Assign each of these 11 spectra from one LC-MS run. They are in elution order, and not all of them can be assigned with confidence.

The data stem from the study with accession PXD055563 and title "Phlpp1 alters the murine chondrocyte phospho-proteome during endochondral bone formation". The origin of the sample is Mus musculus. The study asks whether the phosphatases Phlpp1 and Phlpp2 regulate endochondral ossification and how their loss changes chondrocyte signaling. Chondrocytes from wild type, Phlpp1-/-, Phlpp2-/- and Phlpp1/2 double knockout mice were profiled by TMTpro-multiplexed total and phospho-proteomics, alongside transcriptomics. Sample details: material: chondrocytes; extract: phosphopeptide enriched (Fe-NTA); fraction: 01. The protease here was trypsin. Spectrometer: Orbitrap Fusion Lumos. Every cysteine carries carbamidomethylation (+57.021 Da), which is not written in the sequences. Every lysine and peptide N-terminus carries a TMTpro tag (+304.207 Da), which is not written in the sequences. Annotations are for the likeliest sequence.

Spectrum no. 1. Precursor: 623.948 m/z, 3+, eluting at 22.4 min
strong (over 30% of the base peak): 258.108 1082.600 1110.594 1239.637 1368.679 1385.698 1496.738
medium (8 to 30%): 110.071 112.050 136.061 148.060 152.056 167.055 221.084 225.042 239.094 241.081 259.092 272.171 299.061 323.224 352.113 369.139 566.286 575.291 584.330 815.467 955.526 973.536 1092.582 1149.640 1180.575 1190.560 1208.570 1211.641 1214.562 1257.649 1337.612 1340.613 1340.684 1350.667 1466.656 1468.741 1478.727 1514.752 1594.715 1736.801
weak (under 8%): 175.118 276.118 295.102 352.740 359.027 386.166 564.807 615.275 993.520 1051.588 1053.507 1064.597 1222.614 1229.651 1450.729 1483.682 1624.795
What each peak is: 148.060 y1 +E, 276.118 y2 +Q, 1208.570 b8, 1337.612 b9 +E, 1466.656 b10 +E, 1594.715 b11 +Q, 258.108 y2-H2O, 259.092 y2-NH3, 386.166 y3-H2O, 815.467 b5-H3PO4, 973.536 b7-H3PO4, 1053.507 b7-H2O, 1110.594 b8-H3PO4, 1190.560 b8-H2O, 1239.637 b9-H3PO4, 1368.679 b10-H3PO4, 1496.738 b11-H3PO4, 1624.795 b12-H3PO4, 1180.575 a8, 110.071 imm(H)
Leading candidate: SRTPS[Phospho]ASHEEQQE
Probability correct: 50%
Competing matches: SRT[Phospho]PSASHEEQQE (35%); SRTPSAS[Phospho]HEEQQE (10%); S[Phospho]RTPSASHEEQQE (5%)
Organism: Mus musculus

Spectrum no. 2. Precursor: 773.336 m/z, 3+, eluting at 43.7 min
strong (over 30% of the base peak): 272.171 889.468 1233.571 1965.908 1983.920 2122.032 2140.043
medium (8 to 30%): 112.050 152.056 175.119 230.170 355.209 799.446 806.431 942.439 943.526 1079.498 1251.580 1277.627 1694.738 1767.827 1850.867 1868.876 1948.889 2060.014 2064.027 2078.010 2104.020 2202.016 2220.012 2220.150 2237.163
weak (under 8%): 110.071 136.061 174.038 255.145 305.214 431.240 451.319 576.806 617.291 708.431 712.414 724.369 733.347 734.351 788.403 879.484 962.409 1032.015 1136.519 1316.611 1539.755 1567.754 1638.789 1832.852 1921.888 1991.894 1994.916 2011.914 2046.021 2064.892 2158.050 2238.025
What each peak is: 175.119 y1 +R, 272.171 y2 +P, 806.431 b4, 255.145 y2-NH3, 355.209 y3-H3PO4, 942.439 y9-H3PO4, 1079.498 y10-H3PO4, 1136.519 y11-H3PO4, 1233.571 y12-H3PO4, 617.291 y12-H3PO4 2+, 889.468 b5-H3PO4, 1567.754 b12-H3PO4, 1638.789 b13-H3PO4, 1767.827 b14-H3PO4, 1948.889 b15-H3PO4, 110.071 imm(H), 305.214 whole tag
Leading candidate: TERDT[Phospho]PGHGSGWAET[Phospho]PR
Probability correct: 95%
Chemical formula: C85[13C]7H143N27[15N]2O37P2; Theoretical neutral mass: 2316.9850 Da; Bond coverage: 3 of 16; Organism: Mus musculus; Order not shown by the fragments: T1-D4, T5-T15

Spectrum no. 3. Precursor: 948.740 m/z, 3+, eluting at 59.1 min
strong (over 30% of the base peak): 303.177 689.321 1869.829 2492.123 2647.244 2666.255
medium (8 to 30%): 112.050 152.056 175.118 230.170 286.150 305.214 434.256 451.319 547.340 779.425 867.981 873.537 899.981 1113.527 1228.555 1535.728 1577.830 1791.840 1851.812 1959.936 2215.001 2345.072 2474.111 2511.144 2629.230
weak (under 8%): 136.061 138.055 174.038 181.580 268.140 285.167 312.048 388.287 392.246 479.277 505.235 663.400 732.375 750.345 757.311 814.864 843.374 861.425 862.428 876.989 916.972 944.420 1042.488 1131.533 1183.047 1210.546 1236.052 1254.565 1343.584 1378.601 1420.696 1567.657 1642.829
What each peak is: 175.118 y1 +R, 303.177 y2 +Q, 505.235 y4 +SD, 689.321 y6 +PS, 434.256 b1 +E, 547.340 b2 +L, 285.167 y2-H2O, 286.150 y2-NH3, 1042.488 y10-H3PO4, 1113.527 y11-H3PO4, 1228.555 y12-H3PO4, 1343.584 y13-H3PO4, 750.345 y14-H3PO4 2+, 814.864 y15-H3PO4 2+, 843.374 y16-H3PO4 2+, 1869.829 y18-H3PO4, 779.425 b4-H3PO4, 1420.696 b10-H3PO4, 1535.728 b11-H3PO4, 1791.840 b14-H3PO4, 305.214 whole tag
Leading candidate: ELYS[Phospho]PSGERDDAGQVS[Phospho]PSSDQR
Probability correct: 98%
Chemical formula: C104[13C]7H177N31[15N]2O50P2; Theoretical neutral mass: 2843.1973 Da; Bond coverage: 6 of 21; Organism: Mus musculus; Order not shown by the fragments: Y3-S16, P17-S18, S19-D20

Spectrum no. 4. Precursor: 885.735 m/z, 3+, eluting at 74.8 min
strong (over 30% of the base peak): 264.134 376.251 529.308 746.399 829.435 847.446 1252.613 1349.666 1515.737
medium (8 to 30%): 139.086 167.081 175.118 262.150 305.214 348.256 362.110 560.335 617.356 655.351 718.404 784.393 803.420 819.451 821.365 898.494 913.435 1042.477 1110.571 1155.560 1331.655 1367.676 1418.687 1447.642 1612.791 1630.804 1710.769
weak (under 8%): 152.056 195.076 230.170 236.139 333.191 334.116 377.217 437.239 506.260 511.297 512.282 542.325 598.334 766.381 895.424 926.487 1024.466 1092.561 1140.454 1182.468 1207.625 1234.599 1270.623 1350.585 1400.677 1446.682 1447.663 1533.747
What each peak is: 175.118 y1 +R, 262.150 y2 +S, 529.308 y5 +PGL, 1140.454 y10, 1350.585 y12 +PL, 1447.642 y13 +P, 376.251 b1 +A, 560.335 b3 +PS, 617.356 b4 +G, 746.399 b5 +E, 847.446 b6 +T, 1515.737 b12, 511.297 y5-H2O, 512.282 y5-NH3, 598.334 y6-H3PO4, 655.351 y7-H3PO4, 784.393 y8-H3PO4, 913.435 y9-H3PO4, 1042.477 y10-H3PO4, 1155.560 y11-H3PO4, 1252.613 y12-H3PO4, 1349.666 y13-H3PO4, 1710.769 y16-H3PO4, 542.325 b3-H2O, 829.435 b6-H2O, 926.487 b7-H2O, 1110.571 b9-H3PO4, 1207.625 b10-H3PO4, 348.256 a1, 718.404 a5, 819.451 a6, 362.110 int(PPS[Phospho]), 437.239 int(PPLE), 305.214 whole tag
Leading candidate: APSGETPPS[Phospho]PPLEEEGS[Phospho]PGLSR
Probability correct: 95%
Competing matches: APSGET[Phospho]PPSPPLEEEGS[Phospho]PGLSR (5%)
Chemical formula: C101[13C]7H174N26[15N]2O45P2; Theoretical neutral mass: 2654.1839 Da; Bond coverage: 11 of 21; Order not shown by the fragments: P2-S3, P7-S9, P11-L12, E13-S17, P18-L20

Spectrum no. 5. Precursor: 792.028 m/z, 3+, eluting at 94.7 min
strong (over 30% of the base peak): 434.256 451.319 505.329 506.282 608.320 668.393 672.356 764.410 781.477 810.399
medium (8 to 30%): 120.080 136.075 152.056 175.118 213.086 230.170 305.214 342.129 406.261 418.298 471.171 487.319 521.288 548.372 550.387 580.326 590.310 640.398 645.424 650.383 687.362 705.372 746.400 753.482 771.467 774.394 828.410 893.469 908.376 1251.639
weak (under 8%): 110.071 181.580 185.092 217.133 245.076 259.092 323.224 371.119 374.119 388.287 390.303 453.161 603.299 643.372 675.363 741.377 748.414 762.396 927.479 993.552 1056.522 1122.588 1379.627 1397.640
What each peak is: 175.118 y1 +R, 506.282 y4 +PPH, 418.298 b1 +I, 505.329 b2 +S, 668.393 b3 +Y, 781.477 b4 +I, 993.552 b6 +PD, 1122.588 b7 +E, 1251.639 b8 +E, 672.356 y6-H3PO4, 487.319 b2-H2O, 650.383 b3-H2O, 390.303 a1, 640.398 a3, 753.482 a4, 185.092 int(PD-CO), 213.086 int(PD), 245.076 int(DE), 259.092 int(EE), 342.129 int(PDE), 374.119 int(DEE), 471.171 int(PDEE), 110.071 imm(H), 136.075 imm(Y), 305.214 whole tag
Leading candidate: ISYIPDEEVSS[Phospho]PS[Phospho]PPHR
Probability correct: 85%
Competing matches: ISYIPDEEVS[Phospho]SPS[Phospho]PPHR (15%)
Chemical formula: C92[13C]7H155N23[15N]2O38P2; Theoretical neutral mass: 2373.0616 Da; Bond coverage: 9 of 16; Organism: Mus musculus; Order not shown by the fragments: P5-D6, V9-S13, P14-H16

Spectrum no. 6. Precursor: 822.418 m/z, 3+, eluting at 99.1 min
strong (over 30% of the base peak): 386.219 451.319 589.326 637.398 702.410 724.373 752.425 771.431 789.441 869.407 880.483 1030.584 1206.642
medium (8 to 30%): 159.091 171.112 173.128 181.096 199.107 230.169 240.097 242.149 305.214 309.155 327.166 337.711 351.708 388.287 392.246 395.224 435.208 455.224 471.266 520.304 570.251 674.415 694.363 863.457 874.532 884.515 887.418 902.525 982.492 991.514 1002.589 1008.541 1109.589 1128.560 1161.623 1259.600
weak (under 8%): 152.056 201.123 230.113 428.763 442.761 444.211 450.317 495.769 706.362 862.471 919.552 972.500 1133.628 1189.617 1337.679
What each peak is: 451.319 y1 +K, 637.398 y2 +W, 752.425 y3 +D, 880.483 y4 +Q, 1008.541 y5 +Q, 1109.589 y6 +T, 1206.642 y7 +P, 1337.679 y8 +M, 392.246 b1 +S, 520.304 b2 +Q, 887.418 b5 +S[Phospho]LS, 1128.560 b7 +LQ, 1259.600 b8 +M, 862.471 y4-H2O, 863.457 y4-NH3, 991.514 y5-NH3, 495.769 y5-H2O 2+, 1189.617 y7-NH3, 724.373 y9-H2O 2+, 589.326 b3-H3PO4, 702.410 b4-H3PO4, 789.441 b5-H3PO4, 869.407 b5-H2O, 902.525 b6-H3PO4, 982.492 b6-H2O, 1030.584 b7-H3PO4, 1161.623 b8-H3PO4, 171.112 int(PT-CO), 173.128 int(LS-CO), 181.096 int(PT-H2O), 199.107 int(PT), 201.123 int(LS), 230.113 int(TQ), 242.149 int(LQ), 309.155 int(PTQ-H2O), 327.166 int(PTQ), 455.224 int(PTQQ), 570.251 int(PTQQD), 159.091 imm(W), 305.214 whole tag
Leading candidate: SQS[Phospho]LSLQMPTQQDWK
Probability correct: 99%
Chemical formula: C92[13C]14H172N23[15N]4O35PS; Theoretical neutral mass: 2464.2319 Da; Bond coverage: 11 of 14; Organism: Mus musculus; Order not shown by the fragments: S3-S5, L6-Q7

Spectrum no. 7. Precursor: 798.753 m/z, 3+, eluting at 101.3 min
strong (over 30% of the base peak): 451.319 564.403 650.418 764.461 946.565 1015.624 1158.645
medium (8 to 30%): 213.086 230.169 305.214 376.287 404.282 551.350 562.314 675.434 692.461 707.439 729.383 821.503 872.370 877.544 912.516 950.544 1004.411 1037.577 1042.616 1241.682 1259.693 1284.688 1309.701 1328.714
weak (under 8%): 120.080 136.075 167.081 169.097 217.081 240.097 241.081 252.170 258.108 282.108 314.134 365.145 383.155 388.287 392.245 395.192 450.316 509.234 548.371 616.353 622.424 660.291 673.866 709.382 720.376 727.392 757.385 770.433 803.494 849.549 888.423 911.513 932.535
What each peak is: 451.319 y1 +K, 564.403 y2 +I, 692.461 y3 +Q, 821.503 y4 +E, 950.544 y5 +E, 1037.577 y6 +S, 404.282 b1 +V, 551.350 b2 +F, 650.418 b3 +V, 707.439 b4 +G, 764.461 b5 +G, 877.544 b6 +L, 675.434 y3-NH3, 803.494 y4-H2O, 932.535 y5-H2O, 946.565 b7-H3PO4, 1158.645 b9-H3PO4, 1259.693 b10-H3PO4, 376.287 a1, 622.424 a3, 849.549 a6, 213.086 int(PD), 217.081 int(DT), 240.097 int(EQ-H2O), 258.108 int(EQ), 314.134 int(PDT), 120.080 imm(F), 305.214 whole tag
Leading candidate: VFVGGLS[Phospho]PDTSEEQIK
Probability correct: 99%
Chemical formula: C91[13C]14H171N20[15N]4O36P; Theoretical neutral mass: 2393.2377 Da; Bond coverage: 12 of 15; Organism: Mus musculus; Order not shown by the fragments: S7-T10

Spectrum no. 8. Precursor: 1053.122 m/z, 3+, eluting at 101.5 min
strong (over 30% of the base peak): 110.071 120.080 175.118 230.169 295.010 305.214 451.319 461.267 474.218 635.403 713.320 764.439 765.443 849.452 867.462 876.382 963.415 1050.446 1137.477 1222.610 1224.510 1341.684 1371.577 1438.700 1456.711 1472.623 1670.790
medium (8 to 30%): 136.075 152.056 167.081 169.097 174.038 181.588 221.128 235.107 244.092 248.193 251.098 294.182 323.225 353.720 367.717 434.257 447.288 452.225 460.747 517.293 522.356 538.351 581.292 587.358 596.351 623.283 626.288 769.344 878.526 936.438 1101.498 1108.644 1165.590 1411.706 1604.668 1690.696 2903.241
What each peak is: 175.118 y1 +R, 452.225 y4 +GYG, 626.288 y6 +SS, 713.320 y7 +S, 876.382 y8 +Y, 963.415 y9 +S, 1050.446 y10 +S, 1137.477 y11 +S, 1224.510 y12 +S, 1371.577 y13 +F, 1472.623 y14 +T, 1690.696 y16 +SM, 474.218 b5 2+, 587.358 b3-H3PO4, 294.182 b3-H3PO4 2+, 367.717 b4-H3PO4 2+, 849.452 b5-H3PO4, 460.747 b6-H3PO4 2+, 1101.498 b7-H2O, 1165.590 b9-H3PO4, 623.283 b9-H2O 2+, 1222.610 b10-H3PO4, 1456.711 b12-H3PO4, 235.107 int(FS), 120.080 imm(F), 136.075 imm(Y), 305.214 whole tag
Leading candidate: RGS[Phospho]FDATGSGFSMTFSSSSYSSSGYGR
Probability correct: 99%
Chemical formula: C125[13C]7H195N34[15N]2O50PS; Theoretical neutral mass: 3156.3457 Da; Bond coverage: 13 of 26; Organism: Mus musculus; Order not shown by the fragments: R1-D5, A6-F11, S12-M13, G24-G26

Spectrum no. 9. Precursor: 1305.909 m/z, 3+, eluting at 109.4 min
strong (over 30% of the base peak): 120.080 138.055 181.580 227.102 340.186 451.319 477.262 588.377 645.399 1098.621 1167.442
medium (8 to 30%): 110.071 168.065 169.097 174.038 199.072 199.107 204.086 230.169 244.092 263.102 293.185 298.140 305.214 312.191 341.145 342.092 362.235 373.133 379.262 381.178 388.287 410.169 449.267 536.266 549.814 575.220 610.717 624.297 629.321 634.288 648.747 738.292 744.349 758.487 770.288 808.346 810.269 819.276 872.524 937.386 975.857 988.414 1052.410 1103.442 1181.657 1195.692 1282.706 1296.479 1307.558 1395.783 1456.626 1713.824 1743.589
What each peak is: 451.319 y1 +K, 588.377 y2 +H, 645.399 y3 +G, 758.487 y4 +L, 872.524 y5 +N, 1098.621 y7 +PE, 549.814 y7 2+, 362.235 b1 +G, 477.262 b2 +D, 624.297 b3 +M[Oxidation], 1181.657 y8-CH4SO, 1282.706 y9-CH4SO, 1395.783 y10-CH4SO, 808.346 b5-H3PO4, 937.386 b6-H3PO4, 1052.410 b7-H3PO4, 1167.442 b8-H3PO4, 1296.479 b9-H3PO4, 449.267 a2, 169.097 int(AP), 199.107 int(PE-CO), 227.102 int(PE), 244.092 int(EN), 263.102 int(FD), 298.140 int(APE), 340.186 int(PEI), 341.145 int(PEN), 373.133 int(ENE), 410.169 int(FFD), 110.071 imm(H), 120.080 imm(F), 305.214 whole tag
Leading candidate: GDM[Oxidation]S[Phospho]DEDDENEFFDAPEIITM[Oxidation]PENLGHK
Probability correct: 99%
Chemical formula: C151[13C]14H250N35[15N]4O64PS2; Theoretical neutral mass: 3914.7037 Da; Bond coverage: 9 of 27; Organism: Mus musculus; Order not shown by the fragments: S4-M21, P22-E23

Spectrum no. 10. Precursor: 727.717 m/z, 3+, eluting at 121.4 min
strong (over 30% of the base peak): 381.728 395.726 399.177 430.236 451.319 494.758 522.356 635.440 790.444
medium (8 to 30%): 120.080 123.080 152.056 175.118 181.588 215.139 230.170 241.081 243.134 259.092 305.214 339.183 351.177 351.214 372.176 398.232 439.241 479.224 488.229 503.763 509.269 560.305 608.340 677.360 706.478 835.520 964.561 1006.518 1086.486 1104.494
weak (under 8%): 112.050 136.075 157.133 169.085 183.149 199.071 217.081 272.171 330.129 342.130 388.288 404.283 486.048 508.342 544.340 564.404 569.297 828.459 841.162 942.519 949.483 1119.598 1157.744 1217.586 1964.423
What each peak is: 451.319 y1 +K, 522.356 y2 +A, 635.440 y3 +L, 706.478 y4 +A, 835.520 y5 +E, 964.561 y6 +E, 509.269 b2 +GM[Oxidation], 608.340 b3 +V, 1104.494 b7, 1217.586 b8 +I, 544.340 b3-CH4SO, 677.360 b4-H3PO4, 790.444 b5-H3PO4, 1006.518 b7-H3PO4, 1086.486 b7-H2O, 1119.598 b8-H3PO4, 330.129 int(EEA), 372.176 int(EIE), 305.214 whole tag
Leading candidate: GM[Oxidation]VS[Phospho]LSEIEEALAK
Probability correct: 99%
Chemical formula: C79[13C]14H160N17[15N]4O33PS; Theoretical neutral mass: 2180.1297 Da; Bond coverage: 9 of 13; Organism: Mus musculus; Order not shown by the fragments: G1-M2, S4-E7

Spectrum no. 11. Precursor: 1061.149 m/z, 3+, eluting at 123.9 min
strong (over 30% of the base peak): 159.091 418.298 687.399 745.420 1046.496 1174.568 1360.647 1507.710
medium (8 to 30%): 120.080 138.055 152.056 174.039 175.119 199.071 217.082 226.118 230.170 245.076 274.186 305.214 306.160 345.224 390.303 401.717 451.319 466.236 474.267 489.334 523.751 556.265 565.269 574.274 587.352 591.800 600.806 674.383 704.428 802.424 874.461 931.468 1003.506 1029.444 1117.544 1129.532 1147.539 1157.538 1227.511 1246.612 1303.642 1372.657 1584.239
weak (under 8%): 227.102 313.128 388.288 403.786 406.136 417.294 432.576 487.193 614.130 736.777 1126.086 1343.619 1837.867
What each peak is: 175.119 y1 +R, 274.186 y2 +V, 345.224 y3 +A, 474.267 y4 +E, 587.352 y5 +L, 674.383 y6 +S, 745.420 y7 +A, 874.461 y8 +E, 1003.506 y9 +E, 1117.544 y10 +N, 1174.568 y11 +G, 1360.647 y12 +W, 1507.710 y13 +F, 418.298 b1 +I, 489.334 b2 +A, 1029.444 b6, 1157.538 y11-NH3, 1343.619 y12-NH3, 687.399 b4-H3PO4, 802.424 b5-H3PO4, 931.468 b6-H3PO4, 1046.496 b7-H3PO4, 1147.539 b8-H3PO4, 1227.511 b8-H2O, 1246.612 b9-H3PO4, 1303.642 b10-H3PO4, 390.303 a1, 199.071 int(DT-H2O), 217.082 int(DT), 245.076 int(ED), 487.193 int(WGNE), 120.080 imm(F), 159.091 imm(W), 305.214 whole tag
Leading candidate: IAS[Phospho]EDEDTVGSWFWGNEEASLEAVR
Probability correct: 99%
Chemical formula: C130[13C]7H203N32[15N]2O51P; Theoretical neutral mass: 3180.4250 Da; Bond coverage: 16 of 24; Organism: Mus musculus; Order not shown by the fragments: S3-E6, D7-W12